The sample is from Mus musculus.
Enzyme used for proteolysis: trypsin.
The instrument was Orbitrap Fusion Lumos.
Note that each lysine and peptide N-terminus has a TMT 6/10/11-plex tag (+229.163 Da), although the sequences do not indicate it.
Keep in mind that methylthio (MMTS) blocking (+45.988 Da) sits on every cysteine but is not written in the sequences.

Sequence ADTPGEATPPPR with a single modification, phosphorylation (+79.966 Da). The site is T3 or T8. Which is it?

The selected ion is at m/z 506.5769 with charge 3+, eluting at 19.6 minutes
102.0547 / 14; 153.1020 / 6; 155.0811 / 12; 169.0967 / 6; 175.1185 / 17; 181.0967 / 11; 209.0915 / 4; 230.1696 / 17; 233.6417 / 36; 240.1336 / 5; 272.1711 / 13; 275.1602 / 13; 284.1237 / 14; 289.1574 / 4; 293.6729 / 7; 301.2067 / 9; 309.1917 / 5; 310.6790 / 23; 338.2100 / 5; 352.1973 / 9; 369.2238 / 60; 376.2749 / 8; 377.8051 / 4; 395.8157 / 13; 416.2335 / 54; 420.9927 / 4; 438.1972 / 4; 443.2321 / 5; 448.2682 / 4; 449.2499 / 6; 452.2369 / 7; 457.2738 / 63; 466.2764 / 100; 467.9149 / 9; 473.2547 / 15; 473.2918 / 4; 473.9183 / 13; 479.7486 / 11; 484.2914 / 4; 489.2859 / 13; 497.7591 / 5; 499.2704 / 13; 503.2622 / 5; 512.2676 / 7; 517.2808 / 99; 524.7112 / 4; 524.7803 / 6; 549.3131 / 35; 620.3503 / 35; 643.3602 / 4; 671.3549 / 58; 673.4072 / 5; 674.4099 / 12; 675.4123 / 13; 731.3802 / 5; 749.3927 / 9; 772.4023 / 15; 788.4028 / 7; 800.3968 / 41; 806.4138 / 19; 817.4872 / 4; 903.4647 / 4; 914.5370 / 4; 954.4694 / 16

The modification must be on T8, not on T3, to fit b3 at 517.2808, b5 at 671.3549 and b6 at 800.3968. The peptide is ADTPGEAT(+79.97)PPPR; the site is T8.

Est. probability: 99%
Fragment matches: {"imm. E": 102.0547, "internal PG": 155.0811, "y1": 175.1185, "whole tag": 230.1696, "y4^2": 233.6417, "y2": 272.1711, "y5-98^2": 275.1602, "internal PGE": 284.1237, "b1": 301.2067, "y6-98^2": 310.6790, "y3-17": 352.1973, "y3": 369.2238, "b2": 416.2335, "y4-18": 448.2682, "y4-17": 449.2499, "y9-98^2": 452.2369, "y4": 466.2764, "precursor-98^3": 473.9183, "a3": 489.2859, "b3-18": 499.2704, "b3": 517.2808, "y5-98": 549.3131, "y6-98": 620.3503, "a5": 643.3602, "b5": 671.3549, "y7-98": 749.3927, "a6": 772.4023, "b6": 800.3968, "y8-98": 806.4138, "y9-98": 903.4647, "b8-98": 954.4694}